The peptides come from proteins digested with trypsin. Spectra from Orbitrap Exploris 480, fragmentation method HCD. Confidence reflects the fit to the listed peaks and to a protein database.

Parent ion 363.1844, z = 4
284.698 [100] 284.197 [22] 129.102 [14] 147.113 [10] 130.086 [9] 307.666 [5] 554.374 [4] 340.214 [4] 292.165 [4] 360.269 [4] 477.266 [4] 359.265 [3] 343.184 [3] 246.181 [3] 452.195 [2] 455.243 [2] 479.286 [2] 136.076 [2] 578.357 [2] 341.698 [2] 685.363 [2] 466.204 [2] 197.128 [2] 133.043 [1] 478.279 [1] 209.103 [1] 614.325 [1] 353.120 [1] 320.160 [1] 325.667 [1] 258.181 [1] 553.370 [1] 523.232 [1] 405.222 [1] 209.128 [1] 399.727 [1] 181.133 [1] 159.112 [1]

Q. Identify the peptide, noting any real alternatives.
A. KYC[Carbamidomethyl]AEIAHGVSSK
Estimated confidence: secure, 99%

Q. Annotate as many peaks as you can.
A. 129.102 [y_1-18], 130.086 [y_1-17], 133.043 [immonium C(cam)], 136.076 [immonium Y], 147.113 [y_1], 292.165 [b_2], 307.666 [y_6(2+)], 343.184 [y_7(2+)], 399.727 [y_8(2+)], 452.195 [b_3], 455.243 [y_9-18(2+)], 477.266 [y_5], 523.232 [b_4], 614.325 [y_6], 685.363 [y_7]

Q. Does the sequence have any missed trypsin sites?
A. 1 found, after K1.

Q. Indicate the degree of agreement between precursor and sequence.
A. Against the calculated m/z of 363.1843, the error is +0.2 ppm.

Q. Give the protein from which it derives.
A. 60S ribosomal protein L32 (LOC113505587, A0A7E5WVI9), residues 93 to 105.